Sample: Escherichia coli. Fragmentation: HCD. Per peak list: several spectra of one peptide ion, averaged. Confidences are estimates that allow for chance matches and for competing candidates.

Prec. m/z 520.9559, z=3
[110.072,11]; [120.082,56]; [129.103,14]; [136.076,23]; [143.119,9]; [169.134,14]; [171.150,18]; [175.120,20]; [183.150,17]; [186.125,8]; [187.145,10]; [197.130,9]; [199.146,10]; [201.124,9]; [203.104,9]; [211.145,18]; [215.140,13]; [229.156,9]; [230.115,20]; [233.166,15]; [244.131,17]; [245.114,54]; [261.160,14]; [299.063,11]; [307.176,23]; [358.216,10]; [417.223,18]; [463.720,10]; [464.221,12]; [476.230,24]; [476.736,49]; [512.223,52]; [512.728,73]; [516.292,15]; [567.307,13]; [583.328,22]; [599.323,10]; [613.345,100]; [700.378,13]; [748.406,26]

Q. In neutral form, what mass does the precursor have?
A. The neutral mass is 1559.846 Da, from (m/z − 1.00728) × 3.

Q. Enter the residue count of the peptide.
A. Residue count: 13.

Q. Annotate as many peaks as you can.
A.
613.345 → y5
120.082 → imm. F
748.406 → b6
136.076 → imm. Y
307.176 → y5++
175.120 → y1
417.223 → y3
211.145 → b2
183.150 → a2
516.292 → y4
700.378 → y6
358.216 → internal PLF

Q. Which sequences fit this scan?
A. LPLFYNLSPVNQR, confident